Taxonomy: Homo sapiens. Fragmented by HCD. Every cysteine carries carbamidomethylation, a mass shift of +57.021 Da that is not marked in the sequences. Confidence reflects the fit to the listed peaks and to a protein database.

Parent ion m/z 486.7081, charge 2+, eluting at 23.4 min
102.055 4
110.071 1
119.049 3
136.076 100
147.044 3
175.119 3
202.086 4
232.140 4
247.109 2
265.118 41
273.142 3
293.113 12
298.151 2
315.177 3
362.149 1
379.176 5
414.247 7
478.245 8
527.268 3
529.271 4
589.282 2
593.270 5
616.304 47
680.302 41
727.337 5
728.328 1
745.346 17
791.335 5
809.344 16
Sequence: YESDVM(ox)GR (99%)
Mods: oxidation on M6; Elemental formula: C39H61N11O16S; Bonds covered: 7 of 7; Protein: Alpha-2-macroglobulin (A2M, P01023); Precursor neutral mass: 971.402 Da; Residues whose order the peaks leave open: none
Labelled peaks:
102.055 4 imm. E
110.071 1 unassigned
119.049 3 unassigned
136.076 100 imm. Y
147.044 3 unassigned
175.119 3 y1
202.086 4 unassigned
232.140 4 y2
247.109 2 int(VM(ox))
265.118 41 a2
273.142 3 unassigned
293.113 12 b2
298.151 2 unassigned
315.177 3 y3-CH4SO
362.149 1 y3-NH3
379.176 5 y3
414.247 7 y4-CH4SO
478.245 8 y4
527.268 3 unassigned
529.271 4 y5-CH4SO
589.282 2 unassigned
593.270 5 y5
616.304 47 y6-CH4SO
680.302 41 y6
727.337 5 unassigned
728.328 1 unassigned
745.346 17 y7-CH4SO
791.335 5 y7-H2O
809.344 16 y7